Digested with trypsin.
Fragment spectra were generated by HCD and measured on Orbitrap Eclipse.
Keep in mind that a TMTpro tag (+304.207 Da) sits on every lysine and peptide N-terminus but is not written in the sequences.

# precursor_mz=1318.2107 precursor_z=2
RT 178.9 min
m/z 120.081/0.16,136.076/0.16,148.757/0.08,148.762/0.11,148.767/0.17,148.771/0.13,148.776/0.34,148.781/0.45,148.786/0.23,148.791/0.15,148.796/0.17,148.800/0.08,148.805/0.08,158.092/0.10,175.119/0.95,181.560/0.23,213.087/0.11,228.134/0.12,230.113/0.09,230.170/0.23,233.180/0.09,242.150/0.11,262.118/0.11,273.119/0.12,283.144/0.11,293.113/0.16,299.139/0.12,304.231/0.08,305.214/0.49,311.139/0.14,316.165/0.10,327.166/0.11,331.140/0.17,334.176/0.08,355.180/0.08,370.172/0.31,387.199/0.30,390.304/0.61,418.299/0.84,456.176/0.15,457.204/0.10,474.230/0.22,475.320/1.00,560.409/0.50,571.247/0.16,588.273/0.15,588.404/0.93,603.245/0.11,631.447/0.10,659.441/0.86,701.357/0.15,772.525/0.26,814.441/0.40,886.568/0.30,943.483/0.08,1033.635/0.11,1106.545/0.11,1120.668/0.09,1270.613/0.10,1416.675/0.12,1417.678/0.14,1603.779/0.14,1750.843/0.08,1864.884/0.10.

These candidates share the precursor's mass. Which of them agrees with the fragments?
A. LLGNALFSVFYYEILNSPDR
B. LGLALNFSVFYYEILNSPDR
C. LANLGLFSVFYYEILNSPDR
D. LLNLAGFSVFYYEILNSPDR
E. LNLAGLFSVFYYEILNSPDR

B, LGLALNFSVFYYEILNSPDR.

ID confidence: 99%
Ions assigned: 120.081 is immonium F, 136.076 is immonium Y, 158.092 is y1-NH3+, 175.119 is y1+, 213.087 is internal PD, 228.134 is internal LN, 242.150 is internal GLA, 262.118 is internal NF, 273.119 is y2-NH3+, 283.144 is internal FY-CO, 293.113 is internal YE, 299.139 is internal NSP, 305.214 is tag ion, 311.139 is internal FY, 316.165 is internal FSV-H2O, 334.176 is internal FSV, 370.172 is y3-NH3+, 387.199 is y3+, 390.304 is a1+, 418.299 is b1+, 456.176 is internal YYE, 457.204 is y4-NH3+, 474.230 is y4+, 475.320 is b2+, 560.409 is a3+, 571.247 is y5-NH3+, 588.273 is y5+, 588.404 is b3+, 603.245 is internal FYYE, 631.447 is a4+, 659.441 is b4+, 701.357 is y6+, 772.525 is b5+, 814.441 is y7+, 886.568 is b6+, 943.483 is y8+, 1033.635 is b7+, 1106.545 is y9+, 1120.668 is b8+, 1416.675 is y11+, 1417.678 is y11+ isotope